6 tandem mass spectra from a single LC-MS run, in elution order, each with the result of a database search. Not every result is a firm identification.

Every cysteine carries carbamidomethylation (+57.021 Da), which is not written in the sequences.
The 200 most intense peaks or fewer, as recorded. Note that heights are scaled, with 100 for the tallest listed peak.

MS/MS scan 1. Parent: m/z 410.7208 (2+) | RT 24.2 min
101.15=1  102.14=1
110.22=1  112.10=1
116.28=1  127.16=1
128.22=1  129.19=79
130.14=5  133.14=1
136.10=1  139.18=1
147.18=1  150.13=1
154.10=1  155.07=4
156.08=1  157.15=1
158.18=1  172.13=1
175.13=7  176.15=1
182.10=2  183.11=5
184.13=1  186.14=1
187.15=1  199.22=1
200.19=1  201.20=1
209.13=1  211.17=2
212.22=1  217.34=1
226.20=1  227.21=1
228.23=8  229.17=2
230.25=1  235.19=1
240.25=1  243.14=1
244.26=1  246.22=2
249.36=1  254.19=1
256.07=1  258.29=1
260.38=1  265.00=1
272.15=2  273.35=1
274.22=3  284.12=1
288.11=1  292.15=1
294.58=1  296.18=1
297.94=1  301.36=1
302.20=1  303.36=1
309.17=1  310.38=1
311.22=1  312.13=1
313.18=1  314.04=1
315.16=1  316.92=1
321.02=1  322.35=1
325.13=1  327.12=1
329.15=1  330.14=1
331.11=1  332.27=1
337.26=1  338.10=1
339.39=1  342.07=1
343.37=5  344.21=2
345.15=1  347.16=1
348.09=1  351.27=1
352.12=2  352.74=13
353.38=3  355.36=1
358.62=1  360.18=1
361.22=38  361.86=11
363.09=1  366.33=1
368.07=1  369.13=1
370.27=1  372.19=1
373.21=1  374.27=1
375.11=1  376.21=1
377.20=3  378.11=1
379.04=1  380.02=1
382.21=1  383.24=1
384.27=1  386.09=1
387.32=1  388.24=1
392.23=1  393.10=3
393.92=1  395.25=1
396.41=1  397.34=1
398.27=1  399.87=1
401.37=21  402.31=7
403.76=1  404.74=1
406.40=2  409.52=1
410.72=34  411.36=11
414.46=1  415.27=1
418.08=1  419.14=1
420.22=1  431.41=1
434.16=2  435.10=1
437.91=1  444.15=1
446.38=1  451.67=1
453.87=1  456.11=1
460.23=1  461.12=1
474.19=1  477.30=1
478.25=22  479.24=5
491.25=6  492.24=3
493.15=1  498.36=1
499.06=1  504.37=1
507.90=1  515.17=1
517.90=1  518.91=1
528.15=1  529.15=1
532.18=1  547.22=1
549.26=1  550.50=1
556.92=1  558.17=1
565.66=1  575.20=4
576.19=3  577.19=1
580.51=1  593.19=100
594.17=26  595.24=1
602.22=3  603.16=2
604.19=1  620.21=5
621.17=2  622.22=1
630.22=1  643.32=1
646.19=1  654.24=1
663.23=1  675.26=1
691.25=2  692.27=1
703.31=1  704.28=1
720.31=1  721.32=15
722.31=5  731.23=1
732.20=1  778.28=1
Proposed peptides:
#1 VKDTMAR: confident
What each peak is:
  175.13 y1
  377.20 y3
  478.25 y4
  593.19 y5
  721.32 y6
  361.22 y6(2+)
  343.37 b3
  378.11 y3 M+1
  479.24 y4 M+1
  594.17 y5 M+1
  722.31 y6 M+1

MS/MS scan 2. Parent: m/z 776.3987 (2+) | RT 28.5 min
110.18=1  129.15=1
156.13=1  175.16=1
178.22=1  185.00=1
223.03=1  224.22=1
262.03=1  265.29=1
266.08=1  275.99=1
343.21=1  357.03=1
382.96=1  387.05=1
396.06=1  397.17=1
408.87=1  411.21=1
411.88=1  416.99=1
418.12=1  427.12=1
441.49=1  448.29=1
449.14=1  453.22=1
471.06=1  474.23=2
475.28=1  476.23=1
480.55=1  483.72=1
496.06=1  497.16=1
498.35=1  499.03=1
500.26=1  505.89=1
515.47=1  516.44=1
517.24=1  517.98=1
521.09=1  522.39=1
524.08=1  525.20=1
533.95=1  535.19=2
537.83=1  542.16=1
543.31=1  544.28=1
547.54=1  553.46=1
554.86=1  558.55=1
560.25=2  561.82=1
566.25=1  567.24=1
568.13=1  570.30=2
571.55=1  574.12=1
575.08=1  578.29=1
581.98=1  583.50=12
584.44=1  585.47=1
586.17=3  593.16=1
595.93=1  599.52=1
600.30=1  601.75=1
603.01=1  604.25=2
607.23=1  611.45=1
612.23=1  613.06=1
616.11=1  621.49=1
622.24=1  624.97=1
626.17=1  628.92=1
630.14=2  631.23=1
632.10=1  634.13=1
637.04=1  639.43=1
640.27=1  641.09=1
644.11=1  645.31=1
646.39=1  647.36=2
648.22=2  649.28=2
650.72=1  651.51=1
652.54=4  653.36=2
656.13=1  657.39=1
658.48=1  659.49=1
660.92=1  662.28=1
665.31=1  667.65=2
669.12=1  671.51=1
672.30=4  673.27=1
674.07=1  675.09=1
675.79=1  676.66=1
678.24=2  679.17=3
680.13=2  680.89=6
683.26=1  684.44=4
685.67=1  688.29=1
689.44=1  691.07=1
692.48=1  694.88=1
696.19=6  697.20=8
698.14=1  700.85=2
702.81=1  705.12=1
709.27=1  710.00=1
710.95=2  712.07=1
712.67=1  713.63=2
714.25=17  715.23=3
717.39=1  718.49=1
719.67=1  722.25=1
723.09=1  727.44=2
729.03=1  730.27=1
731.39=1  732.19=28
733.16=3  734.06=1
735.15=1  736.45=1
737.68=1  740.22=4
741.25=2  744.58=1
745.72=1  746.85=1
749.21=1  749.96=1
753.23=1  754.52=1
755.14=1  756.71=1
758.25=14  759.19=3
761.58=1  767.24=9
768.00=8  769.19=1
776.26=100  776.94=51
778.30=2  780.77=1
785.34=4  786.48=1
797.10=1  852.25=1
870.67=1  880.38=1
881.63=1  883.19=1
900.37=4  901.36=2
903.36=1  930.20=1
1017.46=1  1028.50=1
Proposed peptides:
#1 LASDHKDIHSSVSR: confident
What each peak is:
  262.03 y2
  535.19 y5
  672.30 y6
  785.34 y7
  900.37 y8
  583.50 y10(2+)
  684.44 y12(2+)
  185.00 b2
  524.08 b5
  880.38 b8
  673.27 y6 M+1
  786.48 y7 M+1
  901.36 y8 M+1

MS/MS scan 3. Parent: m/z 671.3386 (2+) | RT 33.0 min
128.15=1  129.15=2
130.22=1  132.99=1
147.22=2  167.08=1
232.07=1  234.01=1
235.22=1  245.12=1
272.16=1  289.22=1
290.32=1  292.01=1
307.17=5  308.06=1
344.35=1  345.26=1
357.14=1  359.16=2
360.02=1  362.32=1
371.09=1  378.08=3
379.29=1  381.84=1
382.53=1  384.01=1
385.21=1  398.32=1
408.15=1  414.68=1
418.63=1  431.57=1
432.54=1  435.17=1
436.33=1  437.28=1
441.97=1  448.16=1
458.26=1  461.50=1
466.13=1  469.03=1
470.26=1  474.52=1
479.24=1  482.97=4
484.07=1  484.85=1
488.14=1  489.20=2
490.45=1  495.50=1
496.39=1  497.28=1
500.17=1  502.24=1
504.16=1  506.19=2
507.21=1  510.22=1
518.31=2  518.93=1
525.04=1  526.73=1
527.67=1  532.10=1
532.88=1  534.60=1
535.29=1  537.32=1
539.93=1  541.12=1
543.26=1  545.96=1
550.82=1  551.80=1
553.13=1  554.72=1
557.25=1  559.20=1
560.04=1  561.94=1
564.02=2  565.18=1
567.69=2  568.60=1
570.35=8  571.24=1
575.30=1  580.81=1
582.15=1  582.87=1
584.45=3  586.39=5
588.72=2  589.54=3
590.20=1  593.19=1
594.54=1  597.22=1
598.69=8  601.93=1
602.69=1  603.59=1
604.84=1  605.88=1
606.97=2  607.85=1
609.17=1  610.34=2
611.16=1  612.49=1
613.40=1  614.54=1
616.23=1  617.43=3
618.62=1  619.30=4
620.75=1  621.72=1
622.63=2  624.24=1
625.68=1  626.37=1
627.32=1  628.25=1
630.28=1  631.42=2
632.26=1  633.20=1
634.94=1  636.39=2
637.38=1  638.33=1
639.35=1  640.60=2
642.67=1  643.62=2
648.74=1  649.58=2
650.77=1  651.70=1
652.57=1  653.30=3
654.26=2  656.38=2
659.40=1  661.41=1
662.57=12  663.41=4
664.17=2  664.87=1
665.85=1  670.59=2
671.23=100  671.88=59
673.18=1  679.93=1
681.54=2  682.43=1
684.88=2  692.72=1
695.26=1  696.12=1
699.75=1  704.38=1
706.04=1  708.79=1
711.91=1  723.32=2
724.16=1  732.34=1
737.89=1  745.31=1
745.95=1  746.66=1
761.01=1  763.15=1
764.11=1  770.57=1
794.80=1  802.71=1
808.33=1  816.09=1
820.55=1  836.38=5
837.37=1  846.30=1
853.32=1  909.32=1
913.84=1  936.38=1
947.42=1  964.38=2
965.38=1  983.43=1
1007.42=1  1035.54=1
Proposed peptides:
#1 SDRHNLLQACK: confident
What each peak is:
  307.17 y2
  378.08 y3
  506.19 y4
  619.30 y5
  732.34 y6
  983.43 y8
  570.35 y9(2+)
  359.16 b3
  610.34 b5
  723.32 b6
  362.32 b6(2+)
  836.38 b7
  964.38 b8
  482.97 b8(2+)
  1035.54 b9
  129.15 y1-H2O
  488.14 y4-H2O
  489.20 y4-NH3
  593.19 b5-NH3
  947.42 b8-NH3
  662.57 precursor-H2O(2+)
  507.21 y4 M+1
  611.16 b5 M+1
  724.16 b6 M+1
  837.37 b7 M+1
  965.38 b8 M+1

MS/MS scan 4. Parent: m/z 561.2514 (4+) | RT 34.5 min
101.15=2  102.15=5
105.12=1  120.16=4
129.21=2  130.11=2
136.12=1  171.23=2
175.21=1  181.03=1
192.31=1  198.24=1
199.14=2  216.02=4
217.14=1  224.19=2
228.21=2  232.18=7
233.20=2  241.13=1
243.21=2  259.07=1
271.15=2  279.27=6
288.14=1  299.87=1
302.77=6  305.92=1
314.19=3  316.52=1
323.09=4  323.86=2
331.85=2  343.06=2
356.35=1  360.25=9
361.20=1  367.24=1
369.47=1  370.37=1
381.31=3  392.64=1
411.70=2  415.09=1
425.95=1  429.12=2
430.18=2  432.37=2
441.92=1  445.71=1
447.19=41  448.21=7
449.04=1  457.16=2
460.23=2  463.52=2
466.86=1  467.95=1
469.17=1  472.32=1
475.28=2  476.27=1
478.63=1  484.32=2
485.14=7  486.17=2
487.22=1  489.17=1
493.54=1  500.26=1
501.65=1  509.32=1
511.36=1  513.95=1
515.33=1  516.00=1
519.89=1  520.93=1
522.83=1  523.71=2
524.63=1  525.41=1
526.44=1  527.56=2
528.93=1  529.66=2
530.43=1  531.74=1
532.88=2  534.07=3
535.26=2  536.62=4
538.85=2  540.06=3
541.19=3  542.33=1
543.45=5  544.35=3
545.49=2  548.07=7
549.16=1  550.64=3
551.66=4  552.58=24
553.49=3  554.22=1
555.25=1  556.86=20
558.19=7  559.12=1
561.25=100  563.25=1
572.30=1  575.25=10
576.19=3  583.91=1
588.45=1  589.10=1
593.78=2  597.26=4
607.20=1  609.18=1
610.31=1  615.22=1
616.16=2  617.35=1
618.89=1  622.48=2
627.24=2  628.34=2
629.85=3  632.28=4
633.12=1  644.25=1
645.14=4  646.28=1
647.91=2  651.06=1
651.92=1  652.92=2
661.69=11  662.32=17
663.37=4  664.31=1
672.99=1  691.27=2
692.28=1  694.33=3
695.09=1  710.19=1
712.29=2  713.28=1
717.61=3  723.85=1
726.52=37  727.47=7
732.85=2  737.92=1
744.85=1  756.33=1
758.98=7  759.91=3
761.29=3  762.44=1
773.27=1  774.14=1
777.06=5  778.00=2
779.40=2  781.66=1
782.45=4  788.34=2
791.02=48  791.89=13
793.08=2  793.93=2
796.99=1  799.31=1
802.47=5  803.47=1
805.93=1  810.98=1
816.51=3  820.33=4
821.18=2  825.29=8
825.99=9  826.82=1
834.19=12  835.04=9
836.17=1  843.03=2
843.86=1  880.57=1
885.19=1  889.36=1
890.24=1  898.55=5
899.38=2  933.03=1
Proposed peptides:
#1 ARQEFEERM[Oxidation]EEESQSQGR: confident
What each peak is:
  232.18 y2
  360.25 y3
  447.19 y4
  575.25 y5
  662.32 y6
  228.21 b2
  485.14 b4
  632.28 b5
  761.29 b6
  661.69 b10(2+)
  726.52 b11(2+)
  791.02 b12(2+)
  834.19 b13(2+)
  898.55 b14(2+)
  558.19 y5-NH3
  825.29 b13-H2O(2+)
  361.20 y3 M+1
  448.21 y4 M+1
  486.17 b4 M+1
  559.12 y5-NH3 M+1
  576.19 y5 M+1
  633.12 b5 M+1
  663.37 y6 M+1
  762.44 b6 M+1

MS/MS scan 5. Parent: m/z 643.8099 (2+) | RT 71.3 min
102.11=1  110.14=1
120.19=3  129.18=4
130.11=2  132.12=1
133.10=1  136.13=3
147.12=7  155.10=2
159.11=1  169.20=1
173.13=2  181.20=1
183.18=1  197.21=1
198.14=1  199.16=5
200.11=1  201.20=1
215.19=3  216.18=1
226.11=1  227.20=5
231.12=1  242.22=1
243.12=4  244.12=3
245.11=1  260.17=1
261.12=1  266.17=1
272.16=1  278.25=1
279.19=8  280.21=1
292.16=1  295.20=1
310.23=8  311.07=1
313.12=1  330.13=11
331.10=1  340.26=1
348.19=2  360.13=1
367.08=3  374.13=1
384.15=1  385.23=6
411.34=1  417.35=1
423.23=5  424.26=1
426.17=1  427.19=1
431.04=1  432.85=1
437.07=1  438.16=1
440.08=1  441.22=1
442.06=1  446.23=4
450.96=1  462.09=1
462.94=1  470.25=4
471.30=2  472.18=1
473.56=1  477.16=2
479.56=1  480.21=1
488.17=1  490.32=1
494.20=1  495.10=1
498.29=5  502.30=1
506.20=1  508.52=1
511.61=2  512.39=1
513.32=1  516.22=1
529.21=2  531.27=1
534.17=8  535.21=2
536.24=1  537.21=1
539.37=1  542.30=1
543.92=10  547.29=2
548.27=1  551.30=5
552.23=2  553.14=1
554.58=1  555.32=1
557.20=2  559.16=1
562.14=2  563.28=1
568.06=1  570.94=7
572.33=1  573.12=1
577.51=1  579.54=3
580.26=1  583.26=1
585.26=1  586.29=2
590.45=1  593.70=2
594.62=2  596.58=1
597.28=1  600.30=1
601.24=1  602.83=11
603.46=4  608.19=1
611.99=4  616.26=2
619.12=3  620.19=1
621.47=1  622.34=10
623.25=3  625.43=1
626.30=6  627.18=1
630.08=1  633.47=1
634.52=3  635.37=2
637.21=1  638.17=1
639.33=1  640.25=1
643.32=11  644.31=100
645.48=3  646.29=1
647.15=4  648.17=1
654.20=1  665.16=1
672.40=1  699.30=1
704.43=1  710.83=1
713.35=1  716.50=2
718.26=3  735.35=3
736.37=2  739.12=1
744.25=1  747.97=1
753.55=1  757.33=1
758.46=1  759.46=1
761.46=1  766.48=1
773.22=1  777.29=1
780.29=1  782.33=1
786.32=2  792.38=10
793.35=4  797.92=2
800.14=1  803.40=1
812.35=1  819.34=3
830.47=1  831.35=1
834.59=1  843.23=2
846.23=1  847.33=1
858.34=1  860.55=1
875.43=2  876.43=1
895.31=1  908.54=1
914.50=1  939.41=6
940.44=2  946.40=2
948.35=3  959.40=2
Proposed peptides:
#1 EAM[Oxidation]M[Oxidation]GLAQLYK: possible
#2 EAM[Oxidation]M[Oxidation]GLAQIYK: possible
The I/L forms fit the peaks equally well.
What each peak is (best match):
  147.12 y1
  310.23 y2
  423.23 y3
  551.30 y4
  622.34 y5
  735.35 y6
  792.38 y7
  939.41 y8
  470.25 y8(2+)
  543.92 y9(2+)
  201.20 b2
  348.19 b3
  495.10 b4
  665.16 b6
  129.18 y1-H2O
  292.16 y2-H2O
  330.13 b3-H2O
  477.16 b4-H2O
  534.17 b5-H2O
  718.26 b7-H2O
  959.40 b9-H2O
  102.11 a1
  173.13 a2
  136.13 Imm-Y
  424.26 y3 M+1
  535.21 b5-H2O M+1
  552.23 y4 M+1
  623.25 y5 M+1
  736.37 y6 M+1
  793.35 y7 M+1
  940.44 y8 M+1

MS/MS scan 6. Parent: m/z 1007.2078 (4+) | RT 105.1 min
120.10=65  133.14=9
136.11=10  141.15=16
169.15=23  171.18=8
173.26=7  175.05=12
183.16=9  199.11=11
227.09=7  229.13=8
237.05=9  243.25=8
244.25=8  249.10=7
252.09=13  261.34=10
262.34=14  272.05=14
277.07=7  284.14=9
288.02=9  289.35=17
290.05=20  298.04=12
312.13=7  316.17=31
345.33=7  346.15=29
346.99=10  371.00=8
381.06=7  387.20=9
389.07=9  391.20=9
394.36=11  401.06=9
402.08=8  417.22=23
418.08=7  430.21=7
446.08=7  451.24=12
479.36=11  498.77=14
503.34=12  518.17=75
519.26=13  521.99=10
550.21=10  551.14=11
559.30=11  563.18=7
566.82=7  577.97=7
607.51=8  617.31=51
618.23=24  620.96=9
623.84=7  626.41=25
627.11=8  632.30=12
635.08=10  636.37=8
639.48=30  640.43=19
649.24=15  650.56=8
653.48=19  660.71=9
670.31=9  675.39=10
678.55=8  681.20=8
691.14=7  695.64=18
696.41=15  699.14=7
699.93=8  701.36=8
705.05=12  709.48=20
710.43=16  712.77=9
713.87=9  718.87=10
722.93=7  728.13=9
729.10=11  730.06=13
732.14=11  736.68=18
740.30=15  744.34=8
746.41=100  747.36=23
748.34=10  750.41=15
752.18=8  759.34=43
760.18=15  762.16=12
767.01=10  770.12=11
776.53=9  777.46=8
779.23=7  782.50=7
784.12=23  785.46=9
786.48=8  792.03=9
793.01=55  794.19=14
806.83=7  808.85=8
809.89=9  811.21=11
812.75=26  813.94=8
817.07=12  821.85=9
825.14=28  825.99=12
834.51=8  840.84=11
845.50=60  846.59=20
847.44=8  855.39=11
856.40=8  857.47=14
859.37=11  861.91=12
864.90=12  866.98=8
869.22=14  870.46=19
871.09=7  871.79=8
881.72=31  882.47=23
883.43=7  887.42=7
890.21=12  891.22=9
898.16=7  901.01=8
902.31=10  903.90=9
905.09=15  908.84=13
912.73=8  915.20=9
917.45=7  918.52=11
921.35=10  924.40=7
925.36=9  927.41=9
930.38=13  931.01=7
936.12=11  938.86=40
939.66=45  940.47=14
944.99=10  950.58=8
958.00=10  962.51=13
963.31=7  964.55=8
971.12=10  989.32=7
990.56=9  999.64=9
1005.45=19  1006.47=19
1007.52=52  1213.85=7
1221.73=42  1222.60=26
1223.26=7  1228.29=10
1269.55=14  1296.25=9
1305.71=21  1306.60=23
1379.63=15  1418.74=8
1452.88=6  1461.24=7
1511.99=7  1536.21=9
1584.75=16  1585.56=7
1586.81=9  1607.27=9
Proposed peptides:
#1 GINQHVQNGYHGIVMNNFECEPAFYTCVEVTAGNR: confident
What each peak is:
  175.05 y1
  346.15 y3
  417.22 y4
  518.17 y5
  617.31 y6
  746.41 y7
  845.50 y8
  1269.55 y11
  744.34 y13(2+)
  1584.75 y14
  793.01 y14(2+)
  171.18 b2
  550.21 b5
  649.24 b6
  653.48 b12(2+)
  1418.74 b13
  881.72 b16(2+)
  938.86 b17(2+)
  1221.73 b21(2+)
  759.34 b14(2+) or b7-H2O
  1305.71 b23(2+) or b12
  120.10 Imm-F
  136.11 Imm-Y
  418.08 y4 M+1
  519.26 y5 M+1
  618.23 y6 M+1
  747.36 y7 M+1
  846.59 y8 M+1
  1585.56 y14 M+1

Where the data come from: Origin (species): Mus musculus. Experimental condition: material: cells; treatment: bait: wild-type EGFP-ANKRD11. The enzyme used for digestion was trypsin. For these spectra the fragmentation method was HCD. Fragment masses are of low resolution, good to about 0.5 m/z.